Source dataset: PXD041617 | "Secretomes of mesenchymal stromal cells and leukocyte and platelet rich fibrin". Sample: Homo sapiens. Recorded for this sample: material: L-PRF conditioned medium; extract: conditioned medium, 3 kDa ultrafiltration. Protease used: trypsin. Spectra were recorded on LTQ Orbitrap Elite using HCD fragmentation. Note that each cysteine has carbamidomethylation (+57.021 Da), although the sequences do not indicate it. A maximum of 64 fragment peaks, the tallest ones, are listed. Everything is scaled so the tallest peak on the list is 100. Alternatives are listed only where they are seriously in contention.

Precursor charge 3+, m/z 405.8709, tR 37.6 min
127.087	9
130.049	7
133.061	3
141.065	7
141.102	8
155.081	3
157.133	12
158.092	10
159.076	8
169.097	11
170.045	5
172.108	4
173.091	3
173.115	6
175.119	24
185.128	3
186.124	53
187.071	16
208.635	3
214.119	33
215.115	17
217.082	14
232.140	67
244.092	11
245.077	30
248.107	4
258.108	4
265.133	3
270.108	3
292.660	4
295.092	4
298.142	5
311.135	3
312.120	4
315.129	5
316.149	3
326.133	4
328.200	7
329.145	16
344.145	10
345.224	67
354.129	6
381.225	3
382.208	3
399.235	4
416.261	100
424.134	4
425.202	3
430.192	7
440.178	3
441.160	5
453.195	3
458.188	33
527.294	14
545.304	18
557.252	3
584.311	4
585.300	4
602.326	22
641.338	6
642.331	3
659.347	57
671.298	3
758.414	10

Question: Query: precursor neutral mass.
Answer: It comes to 1214.591 Da, via (m/z − 1.00728) × 3.

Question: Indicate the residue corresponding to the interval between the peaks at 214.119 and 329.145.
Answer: Gap: 115.026 | Match: aspartate (D) | Residue mass: 115.027

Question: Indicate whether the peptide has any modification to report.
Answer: No reportable modification.

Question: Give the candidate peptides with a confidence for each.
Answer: NVDEVGGEALGR (secure)

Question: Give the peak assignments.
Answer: 157.13 is AL-CO internal | 158.09 is y1-NH3 | 159.08 is GE-CO internal | 173.12 is y3++ | 175.12 is y1 | 185.13 is AL internal | 186.12 is a2 | 187.07 is GE internal | 208.64 is y4++ | 214.12 is b2 | 215.12 is y2-NH3 | 217.08 is DE-CO internal | 232.14 is y2 | 244.09 is GGE internal | 245.08 is DE internal | 258.11 is GEA internal | 292.66 is y6-H2O++ | 311.14 is b3-H2O | 312.12 is b3-NH3 | 315.13 is GGEA internal | 326.13 is VDE-H2O internal | 328.20 is y3-NH3 | 329.15 is b3 | 344.15 is VDE internal | 345.22 is y3 | 399.24 is y4-NH3 | 416.26 is y4 | 430.19 is a4 | 440.18 is b4-H2O | 441.16 is b4-NH3 | 458.19 is b4 | 527.29 is y5-H2O | 545.30 is y5 | 557.25 is b5 | 584.31 is y6-H2O | 585.30 is y6-NH3 | 602.33 is y6 | 641.34 is y7-H2O | 659.35 is y7 | 671.30 is b7 | 758.41 is y8